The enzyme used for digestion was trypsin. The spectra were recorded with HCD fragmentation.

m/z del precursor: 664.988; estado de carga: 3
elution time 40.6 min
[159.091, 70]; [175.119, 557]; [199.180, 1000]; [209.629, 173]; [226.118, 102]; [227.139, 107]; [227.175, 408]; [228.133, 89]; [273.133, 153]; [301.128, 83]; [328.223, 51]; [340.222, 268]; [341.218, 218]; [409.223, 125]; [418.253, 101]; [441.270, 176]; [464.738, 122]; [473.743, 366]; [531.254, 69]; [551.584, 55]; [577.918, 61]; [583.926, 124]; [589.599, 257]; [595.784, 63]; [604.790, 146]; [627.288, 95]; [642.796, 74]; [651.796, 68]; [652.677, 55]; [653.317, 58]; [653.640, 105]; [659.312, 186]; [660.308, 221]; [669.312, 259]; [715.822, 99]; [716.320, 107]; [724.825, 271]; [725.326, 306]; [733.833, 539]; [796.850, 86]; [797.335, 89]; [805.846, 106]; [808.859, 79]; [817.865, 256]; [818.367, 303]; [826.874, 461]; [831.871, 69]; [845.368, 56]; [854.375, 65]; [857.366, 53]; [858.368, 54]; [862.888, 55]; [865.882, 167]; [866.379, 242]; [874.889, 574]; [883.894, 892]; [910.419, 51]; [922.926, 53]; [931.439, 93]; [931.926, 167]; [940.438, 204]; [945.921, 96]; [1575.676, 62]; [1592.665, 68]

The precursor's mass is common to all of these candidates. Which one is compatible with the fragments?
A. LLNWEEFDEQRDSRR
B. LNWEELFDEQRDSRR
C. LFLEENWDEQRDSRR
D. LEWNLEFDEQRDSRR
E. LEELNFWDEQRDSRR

A, sequence LLNWEEFDEQRDSRR. Matches (b and y ions) = 15 for A, 10 for B, 8 for C, 10 for D and 8 for E.

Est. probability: 0.99
Fragment assignments:
W immonium: 159.091
y1: 175.119
a2: 199.180
y3^2+: 209.629
b2: 227.175
internal LN: 228.133
internal NW-CO: 273.133
internal NW: 301.128
b3: 341.218
y6^2+: 409.223
y3: 418.253
y7-H2O^2+: 464.738
y7^2+: 473.743
y8^2+: 531.254
y12^3+: 551.584
y13^3+: 589.599
y9-H2O^2+: 595.784
y9^2+: 604.790
y14^3+: 627.288
p-NH3^3+: 659.312
y10-H2O^2+: 660.308
y10^2+: 669.312
y11-H2O^2+: 724.825
y11-NH3^2+: 725.326
y11^2+: 733.833
y12-H2O^2+: 817.865
y12-NH3^2+: 818.367
y12^2+: 826.874
b13^2+: 831.871
y13-H2O^2+: 874.889
y13^2+: 883.894
y14-H2O^2+: 931.439
y14-NH3^2+: 931.926
y14^2+: 940.438